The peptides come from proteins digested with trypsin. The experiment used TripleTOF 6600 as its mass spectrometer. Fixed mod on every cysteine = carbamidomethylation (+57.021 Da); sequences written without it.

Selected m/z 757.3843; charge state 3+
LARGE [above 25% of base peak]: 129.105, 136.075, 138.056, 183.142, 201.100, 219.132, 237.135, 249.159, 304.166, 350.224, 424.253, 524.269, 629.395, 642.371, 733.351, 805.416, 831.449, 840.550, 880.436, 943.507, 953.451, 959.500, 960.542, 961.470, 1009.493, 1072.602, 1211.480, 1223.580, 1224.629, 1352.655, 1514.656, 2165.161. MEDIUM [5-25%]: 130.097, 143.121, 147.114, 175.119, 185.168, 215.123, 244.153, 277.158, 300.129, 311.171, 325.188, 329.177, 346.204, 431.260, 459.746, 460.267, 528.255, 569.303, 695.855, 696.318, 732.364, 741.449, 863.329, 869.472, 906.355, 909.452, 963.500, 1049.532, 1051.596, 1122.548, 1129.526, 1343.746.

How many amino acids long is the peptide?
Length: 19 residues.

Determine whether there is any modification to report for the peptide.
No, none.

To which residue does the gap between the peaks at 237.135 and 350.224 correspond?
Observed difference: 113.089. Matching residue: leucine or isoleucine (L/I). Residue mass: 113.084.

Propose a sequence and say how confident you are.
VHLFGHNIETLEFNEETLK (99%)

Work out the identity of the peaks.
147.114 (y1), 733.351 (y6), 880.436 (y7), 1009.493 (y8), 1122.548 (y9), 1223.580 (y10), 1352.655 (y11), 237.135 (b2), 350.224 (b3), 805.416 (b7), 459.746 (b8 2+), 524.269 (b9 2+), 695.855 (b12 2+), 129.105 (y1-H2O), 219.132 (b2-H2O)

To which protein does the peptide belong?
Heme lipoprotein (A0A1Z5LBS2), residues 51 to 69.